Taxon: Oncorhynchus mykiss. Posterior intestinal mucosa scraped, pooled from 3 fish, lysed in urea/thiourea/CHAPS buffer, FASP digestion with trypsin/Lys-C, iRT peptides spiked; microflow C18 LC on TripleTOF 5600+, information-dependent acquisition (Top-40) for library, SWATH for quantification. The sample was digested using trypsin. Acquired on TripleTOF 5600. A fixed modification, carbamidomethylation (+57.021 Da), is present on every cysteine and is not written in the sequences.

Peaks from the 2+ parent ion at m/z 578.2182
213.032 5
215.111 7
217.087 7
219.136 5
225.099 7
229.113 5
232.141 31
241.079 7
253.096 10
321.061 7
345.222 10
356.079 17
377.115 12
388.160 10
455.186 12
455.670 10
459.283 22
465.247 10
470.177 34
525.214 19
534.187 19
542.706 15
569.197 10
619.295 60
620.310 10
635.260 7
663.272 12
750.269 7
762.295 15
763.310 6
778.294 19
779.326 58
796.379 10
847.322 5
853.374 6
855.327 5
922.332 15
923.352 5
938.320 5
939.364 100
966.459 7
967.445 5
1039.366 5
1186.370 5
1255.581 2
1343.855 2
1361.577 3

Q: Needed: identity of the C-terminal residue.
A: R (arginine).

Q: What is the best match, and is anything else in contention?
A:
1. SECCCNLGR: near certain, 99%

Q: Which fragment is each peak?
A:
- 232.141: y2+
- 345.222: y3+
- 619.295: y5+
- 779.326: y6+
- 939.364: y7+
- 470.177: y7++
- 377.115: b3+
- 215.111: y2-NH3+
- 762.295: y6-NH3+
- 922.332: y7-NH3+